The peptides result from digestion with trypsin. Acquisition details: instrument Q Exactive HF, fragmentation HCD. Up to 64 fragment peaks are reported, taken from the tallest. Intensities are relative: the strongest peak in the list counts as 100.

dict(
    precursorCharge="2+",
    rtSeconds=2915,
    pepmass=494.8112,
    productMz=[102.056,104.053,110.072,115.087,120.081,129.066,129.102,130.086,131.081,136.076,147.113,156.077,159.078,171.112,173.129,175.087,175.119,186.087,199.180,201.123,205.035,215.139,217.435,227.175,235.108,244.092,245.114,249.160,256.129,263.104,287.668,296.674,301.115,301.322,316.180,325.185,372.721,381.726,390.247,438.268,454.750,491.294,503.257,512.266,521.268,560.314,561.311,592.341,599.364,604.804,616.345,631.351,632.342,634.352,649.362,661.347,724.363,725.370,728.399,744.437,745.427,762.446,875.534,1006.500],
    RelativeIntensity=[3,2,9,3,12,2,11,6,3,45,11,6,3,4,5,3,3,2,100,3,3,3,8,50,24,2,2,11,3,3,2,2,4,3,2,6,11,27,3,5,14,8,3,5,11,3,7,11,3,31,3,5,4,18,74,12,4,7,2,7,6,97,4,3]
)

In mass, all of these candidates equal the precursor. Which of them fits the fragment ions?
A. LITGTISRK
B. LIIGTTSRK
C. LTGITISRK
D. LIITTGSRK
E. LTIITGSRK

LIIGTTSRK, candidate B. b and y ions matched to peaks: 8 for A, 12 for B, 6 for C, 10 for D and 6 for E.

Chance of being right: 99%
Assignments:
y1-H2O	129.102
y1-NH3	130.086
int. GT-CO	131.081
y1	147.113
int. GT	159.078
int. IG	171.112
a2	199.180
b2	227.175
y5-H2O++	287.668
y5++	296.674
y6-H2O++	316.180
y6++	325.185
y7-H2O++	372.721
y7++	381.726
y3	390.247
y8++	438.268
y4	491.294
y5	592.341
y6-H2O	631.351
y6-NH3	632.342
y6	649.362
y7-H2O	744.437
y7-NH3	745.427
y7	762.446
y8	875.534